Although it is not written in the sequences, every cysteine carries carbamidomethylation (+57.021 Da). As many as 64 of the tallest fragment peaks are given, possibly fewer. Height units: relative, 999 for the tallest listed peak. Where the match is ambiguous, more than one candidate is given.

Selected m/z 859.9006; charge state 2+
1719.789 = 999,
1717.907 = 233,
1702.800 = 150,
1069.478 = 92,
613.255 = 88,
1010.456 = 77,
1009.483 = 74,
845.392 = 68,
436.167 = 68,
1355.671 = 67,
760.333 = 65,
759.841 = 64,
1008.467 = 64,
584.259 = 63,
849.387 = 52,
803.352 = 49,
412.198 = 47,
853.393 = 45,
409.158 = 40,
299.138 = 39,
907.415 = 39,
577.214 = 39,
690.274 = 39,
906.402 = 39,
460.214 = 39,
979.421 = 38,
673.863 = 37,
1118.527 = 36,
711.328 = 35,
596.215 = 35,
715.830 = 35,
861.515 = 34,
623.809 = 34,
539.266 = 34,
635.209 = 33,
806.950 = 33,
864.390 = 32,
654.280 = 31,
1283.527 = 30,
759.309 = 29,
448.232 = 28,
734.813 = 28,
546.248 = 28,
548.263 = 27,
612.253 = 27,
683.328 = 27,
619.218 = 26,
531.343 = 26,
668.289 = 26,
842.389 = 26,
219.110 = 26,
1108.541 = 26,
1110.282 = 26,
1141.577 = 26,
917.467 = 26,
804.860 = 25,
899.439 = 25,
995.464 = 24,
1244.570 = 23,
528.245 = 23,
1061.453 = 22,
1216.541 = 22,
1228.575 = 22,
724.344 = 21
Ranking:
1. LSCNHVFHEFCIR (confidence 0.90)
Chemical formula: C75H111N23O20S2
Calculated mass: 1717.7817 Da
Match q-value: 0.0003
Source protein: E3 ubiquitin ligase Rnf121 (Rnf121, Q8R1Z9)
Taxon: Mus musculus
Order not shown by the fragments: C3-H5, F7-H8, E9-F10, C11-R13
Fragment assignments: 448.23 [y_3] | 584.26 [a_5] | 612.25 [b_5] | 683.33 [a_6] | 711.33 [b_6] | 724.34 [y_5] | 759.84 [y_11²⁺] | 803.35 [y_12²⁺] | 995.46 [b_8] | 1008.47 [y_7]

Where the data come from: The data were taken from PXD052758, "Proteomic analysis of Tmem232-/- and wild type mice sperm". Sample: Mus musculus. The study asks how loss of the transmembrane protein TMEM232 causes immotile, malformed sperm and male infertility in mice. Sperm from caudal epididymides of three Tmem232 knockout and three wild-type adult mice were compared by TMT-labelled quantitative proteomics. Recorded for this sample: material: sperm from caudal epididymis; time: 8 weeks old; multiplexed genotypes: Tmem232 knockout and wild type. The digest was prepared with trypsin. Spectra were acquired on timsTOF Pro. Where isotope peaks gave a fragment's charge, it was converted to its singly charged m/z.